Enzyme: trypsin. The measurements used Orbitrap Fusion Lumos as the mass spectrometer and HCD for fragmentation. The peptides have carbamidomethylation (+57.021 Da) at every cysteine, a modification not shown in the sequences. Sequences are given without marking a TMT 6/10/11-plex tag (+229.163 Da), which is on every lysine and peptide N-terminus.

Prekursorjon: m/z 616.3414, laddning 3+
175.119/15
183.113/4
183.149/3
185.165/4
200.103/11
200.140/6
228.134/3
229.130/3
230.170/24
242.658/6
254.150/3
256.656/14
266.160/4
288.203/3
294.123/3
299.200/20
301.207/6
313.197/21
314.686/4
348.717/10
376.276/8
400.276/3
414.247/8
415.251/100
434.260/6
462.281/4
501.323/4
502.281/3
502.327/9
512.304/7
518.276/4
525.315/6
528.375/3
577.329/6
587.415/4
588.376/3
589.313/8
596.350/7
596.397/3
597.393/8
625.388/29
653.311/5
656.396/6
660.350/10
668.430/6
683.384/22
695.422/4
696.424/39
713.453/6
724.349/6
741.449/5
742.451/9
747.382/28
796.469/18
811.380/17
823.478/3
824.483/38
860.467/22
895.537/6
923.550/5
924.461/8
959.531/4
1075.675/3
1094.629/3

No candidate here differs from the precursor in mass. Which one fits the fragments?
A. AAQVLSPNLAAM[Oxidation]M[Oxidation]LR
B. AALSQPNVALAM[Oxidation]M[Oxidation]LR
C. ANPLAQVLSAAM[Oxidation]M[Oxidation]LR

The answer is ANPLAQVLSAAM[Oxidation]M[Oxidation]LR, option C. The b and y ion matches total 5 for A, 4 for B and 13 for C.

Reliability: 99%
Peak assignments:
b(2)+ 415.251
b(5)+ 696.424
b(6)+ 824.483
b(4)+ 625.388
y(7)-CH4SO+ 747.382
tag ion 230.170
y(8)-CH4SO+ 860.467
y(7)+ 811.380
y(1)+ 175.119
AQ internal 200.103
y(6)-CH4SO+ 660.350
y(8)+ 924.461
a(4)+ 597.393
y(5)-CH4SO+ 589.313
b(3)+ 512.304
b(1)+ 301.207
y(6)+ 724.349
QV-CO internal 200.140
a(5)+ 668.430
y(5)+ 653.311
b(7)+ 923.550
y(9)-CH4SO+ 959.531
y(4)-CH4SO+ 518.276
QV internal 228.134
y(2)+ 288.203